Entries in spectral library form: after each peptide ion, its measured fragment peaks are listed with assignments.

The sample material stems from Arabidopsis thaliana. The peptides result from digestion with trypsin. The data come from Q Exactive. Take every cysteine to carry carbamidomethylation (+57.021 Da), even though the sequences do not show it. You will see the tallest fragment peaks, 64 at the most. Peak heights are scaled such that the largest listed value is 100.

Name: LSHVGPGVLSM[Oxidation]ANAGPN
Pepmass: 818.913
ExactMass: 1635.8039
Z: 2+
mz_array: [437.25,494.28,648.35,655.36,666.84,675.84,701.93,712.93,719.42,723.88,745.90,747.42,810.40,850.43,860.50,866.46,914.44,929.51,947.54,971.46,1094.58,1101.59,1165.60,1215.65,1279.66,1286.69,1322.70,1343.71,1350.70,1390.69,1407.71]
intensity_array: [18,15,9,5,8,11,7,13,10,5,39,46,11,13,39,11,11,6,8,7,9,11,34,22,53,31,32,65,90,26,100]
label: ["b4","b5","b7",null,"b14-H2O^2","b14^2",null,null,"a8",null,null,"b8","parent-NH3^2",null,"b9",null,null,"b10-H2O","b10","y10-H2O","b11",null,"b12","b13-CH4SO","b13","b14-CH4SO","a14","b15-CH4SO","b14","b15-NH3","b15"]
Match probability: 99%